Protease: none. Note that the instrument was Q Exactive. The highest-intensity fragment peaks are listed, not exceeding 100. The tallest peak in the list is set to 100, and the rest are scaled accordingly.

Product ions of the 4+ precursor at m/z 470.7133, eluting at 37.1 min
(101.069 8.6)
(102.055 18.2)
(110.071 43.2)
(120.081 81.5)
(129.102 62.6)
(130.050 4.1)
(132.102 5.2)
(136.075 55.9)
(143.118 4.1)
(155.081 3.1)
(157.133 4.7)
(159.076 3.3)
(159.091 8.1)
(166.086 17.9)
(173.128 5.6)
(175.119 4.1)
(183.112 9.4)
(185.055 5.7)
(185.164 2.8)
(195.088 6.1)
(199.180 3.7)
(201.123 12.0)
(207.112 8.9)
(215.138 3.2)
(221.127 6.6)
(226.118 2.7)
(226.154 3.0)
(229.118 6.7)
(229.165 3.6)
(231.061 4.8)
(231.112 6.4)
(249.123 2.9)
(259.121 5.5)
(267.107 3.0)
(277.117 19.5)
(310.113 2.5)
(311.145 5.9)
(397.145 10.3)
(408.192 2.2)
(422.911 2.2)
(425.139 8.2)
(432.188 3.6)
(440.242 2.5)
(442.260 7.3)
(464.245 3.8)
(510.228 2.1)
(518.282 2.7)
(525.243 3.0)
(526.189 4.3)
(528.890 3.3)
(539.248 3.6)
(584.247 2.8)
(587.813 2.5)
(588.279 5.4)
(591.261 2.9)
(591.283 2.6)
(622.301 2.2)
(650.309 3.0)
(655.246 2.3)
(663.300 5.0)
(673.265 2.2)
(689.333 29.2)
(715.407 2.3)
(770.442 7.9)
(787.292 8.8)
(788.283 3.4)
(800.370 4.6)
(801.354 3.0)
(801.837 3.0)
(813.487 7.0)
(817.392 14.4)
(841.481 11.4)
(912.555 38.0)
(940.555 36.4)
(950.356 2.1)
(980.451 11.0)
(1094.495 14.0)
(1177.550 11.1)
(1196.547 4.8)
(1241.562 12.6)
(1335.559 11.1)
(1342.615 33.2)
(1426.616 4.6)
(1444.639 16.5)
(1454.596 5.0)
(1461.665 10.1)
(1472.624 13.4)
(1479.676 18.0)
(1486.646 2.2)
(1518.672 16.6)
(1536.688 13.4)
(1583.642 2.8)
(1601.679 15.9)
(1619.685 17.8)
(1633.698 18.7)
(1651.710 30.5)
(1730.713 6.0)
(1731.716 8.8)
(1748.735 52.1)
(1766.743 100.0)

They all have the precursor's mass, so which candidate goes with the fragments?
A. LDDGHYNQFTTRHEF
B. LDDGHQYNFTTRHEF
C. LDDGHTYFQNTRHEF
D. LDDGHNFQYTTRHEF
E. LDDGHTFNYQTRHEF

LDDGHTFNYQTRHEF, labeled E.

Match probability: 0.99
Identified fragments:
- immonium Q, 101.069
- immonium E, 102.055
- immonium H, 110.071
- immonium F, 120.081
- immonium Y, 136.075
- y1, 166.086
- internal-GH, 195.088
- a2, 201.123
- internal-TF-CO, 221.127
- b2, 229.118
- internal-DD, 231.061
- internal-TF-H2O, 231.112
- internal-TF, 249.123
- internal-HE, 267.107
- y2-H2O, 277.117
- internal-DGH, 310.113
- internal-DDGH, 425.139
- y3, 432.188
- y4, 588.279
- y10-NH3^2, 663.300
- y5, 689.333
- y6-NH3, 800.370
- y6, 817.392
- y7, 980.451
- y8, 1094.495
- y9, 1241.562
- y10, 1342.615
- y11-H2O, 1461.665
- y11, 1479.676
- y12-H2O, 1518.672
- y12, 1536.688
- y13-H2O, 1633.698
- y13, 1651.710
- y14-H2O, 1748.735
- y14, 1766.743